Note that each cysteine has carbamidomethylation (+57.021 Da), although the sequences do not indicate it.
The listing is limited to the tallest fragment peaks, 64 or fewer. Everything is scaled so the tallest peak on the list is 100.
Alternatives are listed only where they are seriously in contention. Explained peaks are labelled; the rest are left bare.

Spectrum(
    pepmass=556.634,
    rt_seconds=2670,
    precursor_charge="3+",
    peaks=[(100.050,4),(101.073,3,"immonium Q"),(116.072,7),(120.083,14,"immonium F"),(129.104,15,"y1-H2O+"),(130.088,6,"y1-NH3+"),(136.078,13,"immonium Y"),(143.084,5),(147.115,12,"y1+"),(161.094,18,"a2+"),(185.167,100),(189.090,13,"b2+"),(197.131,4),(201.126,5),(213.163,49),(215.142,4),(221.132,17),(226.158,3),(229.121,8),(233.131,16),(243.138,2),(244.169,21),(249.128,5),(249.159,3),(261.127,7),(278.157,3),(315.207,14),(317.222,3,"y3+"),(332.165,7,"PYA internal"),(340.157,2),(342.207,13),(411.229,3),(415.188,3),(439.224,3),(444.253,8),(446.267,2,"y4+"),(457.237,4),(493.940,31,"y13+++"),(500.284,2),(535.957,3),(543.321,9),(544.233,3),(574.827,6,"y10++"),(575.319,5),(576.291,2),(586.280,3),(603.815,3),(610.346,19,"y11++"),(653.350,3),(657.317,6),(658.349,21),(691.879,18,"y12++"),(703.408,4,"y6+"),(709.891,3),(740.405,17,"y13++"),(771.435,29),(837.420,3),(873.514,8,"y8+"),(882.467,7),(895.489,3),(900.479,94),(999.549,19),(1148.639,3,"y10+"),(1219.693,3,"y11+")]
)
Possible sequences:
  TSPYAFQGLKEEGLK: almost certain
Mods: none | Share of listed intensity explained: 29% | Bonds covered: 9 of 14 | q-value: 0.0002 | Protein: 3-deoxy-7-phosphoheptulonate synthase (aroF, A0AAW9JVY2) | Precursor neutral mass: 1666.880 Da | Stretches of unproven order: T1-S2, F6-Q7, G8-L9, K10-E11, G13-L14
Likely interfering peptide: IVEIDVEAPK, charge 2, m/z 556.82; its peaks: b2+ 213.163, y2+ 244.169, y3+ 315.207, b3+ 342.207, y4+ 444.253, y5+ 543.321, y6+ 658.349, y7+ 771.435, y8+ 900.479, y9+ 999.549

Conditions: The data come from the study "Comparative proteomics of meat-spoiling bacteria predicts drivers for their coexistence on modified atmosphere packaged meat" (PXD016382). Sample conditions: material: bacterial cells; medium: meat simulation medium; time: exponential growth phase. Digestion protease: trypsin. MS instrument: Q Exactive HF-X | fragmentation: HCD.